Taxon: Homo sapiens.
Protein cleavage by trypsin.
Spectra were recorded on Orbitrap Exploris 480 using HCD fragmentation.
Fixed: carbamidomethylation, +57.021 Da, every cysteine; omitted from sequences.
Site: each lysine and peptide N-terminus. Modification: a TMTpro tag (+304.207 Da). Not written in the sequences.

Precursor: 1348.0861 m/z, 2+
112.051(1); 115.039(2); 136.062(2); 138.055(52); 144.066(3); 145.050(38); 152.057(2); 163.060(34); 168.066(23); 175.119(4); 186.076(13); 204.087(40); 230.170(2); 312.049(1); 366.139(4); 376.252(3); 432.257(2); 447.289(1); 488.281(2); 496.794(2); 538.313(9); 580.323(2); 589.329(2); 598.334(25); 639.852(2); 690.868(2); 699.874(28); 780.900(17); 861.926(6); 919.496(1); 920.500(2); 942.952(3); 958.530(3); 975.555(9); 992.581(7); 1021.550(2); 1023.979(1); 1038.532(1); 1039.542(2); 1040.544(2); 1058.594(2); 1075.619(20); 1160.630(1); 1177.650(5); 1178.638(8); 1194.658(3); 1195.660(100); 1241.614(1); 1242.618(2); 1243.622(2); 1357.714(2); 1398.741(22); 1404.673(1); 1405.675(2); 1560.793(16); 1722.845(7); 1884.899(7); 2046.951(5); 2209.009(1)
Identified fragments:
175.12	y1 +R
432.26	y4 +GSL
376.25	b1 +A
447.29	b2 +A
138.06	HexNAc fragment oxonium
144.07	HexNAc fragment oxonium
168.07	HexNAc-2H2O oxonium
186.08	HexNAc-H2O oxonium
204.09	HexNAc oxonium
366.14	HexHexNAc oxonium
496.79	Y0^2
598.33	Y1^2
699.87	Y2^2
780.90	Y3^2
861.93	Y4^2
942.95	Y5^2
992.58	Y0
1195.66	Y1
1398.74	Y2
1560.79	Y3
1722.85	Y4
1884.90	Y5
Matches:
#1 AAN[Glycan:HexNAc2Hex8]GSLR	probable
Calculated mass: 2694.1549 Da | Precursor error: +1.0 ppm | Bonds covered: 4 of 6 | Protein's organism: Homo sapiens | Measured neutral mass: 2694.158 Da | Order taken from the database: G4-L6